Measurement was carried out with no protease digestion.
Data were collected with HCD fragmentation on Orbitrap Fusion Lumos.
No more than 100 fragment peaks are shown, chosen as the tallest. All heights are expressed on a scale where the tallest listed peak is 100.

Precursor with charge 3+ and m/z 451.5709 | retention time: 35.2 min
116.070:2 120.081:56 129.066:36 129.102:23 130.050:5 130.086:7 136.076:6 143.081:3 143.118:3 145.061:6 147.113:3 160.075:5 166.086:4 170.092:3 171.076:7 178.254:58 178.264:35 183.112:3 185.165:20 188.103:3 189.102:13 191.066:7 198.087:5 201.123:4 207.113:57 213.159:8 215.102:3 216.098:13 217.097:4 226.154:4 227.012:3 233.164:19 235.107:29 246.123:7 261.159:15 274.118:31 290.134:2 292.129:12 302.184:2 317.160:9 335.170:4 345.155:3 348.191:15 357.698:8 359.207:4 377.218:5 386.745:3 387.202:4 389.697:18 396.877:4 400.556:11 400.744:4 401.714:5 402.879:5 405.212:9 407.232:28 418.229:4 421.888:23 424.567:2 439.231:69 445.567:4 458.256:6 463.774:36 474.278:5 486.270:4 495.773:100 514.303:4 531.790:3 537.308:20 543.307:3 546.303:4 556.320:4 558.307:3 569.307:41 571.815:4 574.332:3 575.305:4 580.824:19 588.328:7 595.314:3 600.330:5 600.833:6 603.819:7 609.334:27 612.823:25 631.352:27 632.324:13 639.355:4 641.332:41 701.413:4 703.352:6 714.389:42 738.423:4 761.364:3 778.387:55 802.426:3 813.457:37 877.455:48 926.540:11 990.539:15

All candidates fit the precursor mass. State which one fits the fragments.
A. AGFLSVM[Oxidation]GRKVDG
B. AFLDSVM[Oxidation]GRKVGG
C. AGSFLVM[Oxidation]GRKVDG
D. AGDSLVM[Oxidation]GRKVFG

The answer is C, AGSFLVM[Oxidation]GRKVDG.

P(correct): 99%
Annotation: 191.066: y2; 290.134: y3; 418.229: y4; 574.332: y5; 631.352: y6; 778.387: y7; 389.697: y7(2+); 877.455: y8; 439.231: y8(2+); 990.539: y9; 495.773: y9(2+); 569.307: y10(2+); 612.823: y11(2+); 641.332: y12(2+); 129.066: b2; 216.098: b3; 556.320: y5-18; 714.389: y7-64; 357.698: y7-64(2+); 813.457: y8-64; 407.232: y8-64(2+); 926.540: y9-64; 463.774: y9-64(2+); 537.308: y10-64(2+); 580.824: y11-64(2+); 603.819: y11-18(2+); 609.334: y12-64(2+); 632.324: y12-18(2+); 198.087: b3-18; 345.155: b4-18; 761.364: b8-18; 188.103: a3; 445.567: precursor-18(3+); 145.061: int GS; 185.165: int LV-28; 207.113: int SF-28; 213.159: int LV; 215.102: int VD; 217.097: int SF-18; 233.164: int FL-28; 235.107: int SF; 261.159: int FL; 274.118: int GSF-18; 292.129: int GSF; 348.191: int SFL; 405.212: int GSFL; 120.081: immonium F